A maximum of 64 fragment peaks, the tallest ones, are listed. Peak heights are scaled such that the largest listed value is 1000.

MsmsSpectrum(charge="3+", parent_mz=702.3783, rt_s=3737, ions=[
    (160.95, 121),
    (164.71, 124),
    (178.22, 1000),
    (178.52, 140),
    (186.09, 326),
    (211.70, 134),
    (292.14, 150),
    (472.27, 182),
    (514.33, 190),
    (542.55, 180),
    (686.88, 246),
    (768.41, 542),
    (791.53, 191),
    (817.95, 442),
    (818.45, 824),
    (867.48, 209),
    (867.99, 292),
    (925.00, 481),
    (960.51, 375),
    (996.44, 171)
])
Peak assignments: 686.88 y(13)²⁺; 768.41 y(14)²⁺; 817.95 y(15)²⁺; 867.48 y(16)²⁺; 925.00 y(17)²⁺; 960.51 y(18)²⁺; 186.09 b(2); 818.45 y(15)²⁺ M+1; 867.99 y(16)²⁺ M+1
Sequence: ANADVVYVAFRDTVAAVAPR
Estimated confidence: fairly confident
Molecular formula: C94H149N27O28; Calculated mass: 2104.1065 Da; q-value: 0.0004; Measured neutral mass: 2104.113 Da; Order taken from the database: A1-N2, V8-R20

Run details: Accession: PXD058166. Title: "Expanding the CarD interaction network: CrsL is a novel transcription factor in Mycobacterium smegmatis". Source species: Mycolicibacterium smegmatis. FLAG pull-downs were used to find interaction partners of the essential transcription factor CarD and of ApeB in Mycobacterium smegmatis. Eluates from CarD-FLAG, ApeB-FLAG and untagged wild-type strains were analysed at exponential and stationary growth phase, one run each. Sample details: material: cells; genotype: wild type (untagged); time: stationary phase (24 h); medium: Middlebrook 7H9 with 0.2% glycerol and 0.05% Tween 80; extract: anti-FLAG immunoprecipitation eluate. The proteins underwent trypsin digestion. Peptides were fragmented with HCD and the spectra were recorded on Orbitrap Fusion Lumos.